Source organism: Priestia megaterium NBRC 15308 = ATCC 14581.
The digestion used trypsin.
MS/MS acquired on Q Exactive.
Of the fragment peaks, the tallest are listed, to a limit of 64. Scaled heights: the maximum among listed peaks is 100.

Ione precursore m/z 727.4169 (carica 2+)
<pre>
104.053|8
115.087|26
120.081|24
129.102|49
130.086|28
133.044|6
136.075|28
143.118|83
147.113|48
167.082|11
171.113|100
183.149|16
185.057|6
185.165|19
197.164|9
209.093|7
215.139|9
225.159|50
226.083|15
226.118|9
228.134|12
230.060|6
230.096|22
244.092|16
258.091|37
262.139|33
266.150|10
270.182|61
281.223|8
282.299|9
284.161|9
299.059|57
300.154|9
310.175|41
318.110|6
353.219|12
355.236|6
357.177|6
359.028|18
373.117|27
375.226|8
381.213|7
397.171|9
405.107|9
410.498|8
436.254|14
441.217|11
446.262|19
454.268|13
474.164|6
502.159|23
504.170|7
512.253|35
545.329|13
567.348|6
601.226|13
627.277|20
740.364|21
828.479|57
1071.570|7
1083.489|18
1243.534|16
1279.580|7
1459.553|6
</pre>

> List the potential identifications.
GIVLNEPSVVAIDK (confidence 0.99)

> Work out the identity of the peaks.
129.102 = y1-H2O, 130.086 = y1-NH3, 143.118 = a2, 147.113 = y1, 171.113 = b2, 262.139 = y2, 266.150 = internal PSV-H2O, 270.182 = b3, 284.161 = internal PSV, 300.154 = internal AID, 357.177 = internal LNE, 375.226 = y3, 446.262 = y4, 454.268 = internal PSVVA, 545.329 = y5, 567.348 = internal PSVVAI, 828.479 = y8, 1071.570 = y10

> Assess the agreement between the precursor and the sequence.
Since the calculated m/z is 727.4167, the error works out to +0.3 ppm.

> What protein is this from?
Cell shape-determining protein MreB (mbl, A0A2A8SQ89), residues 23 to 36 (shared; other genes: 1).

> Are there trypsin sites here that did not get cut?
There are none.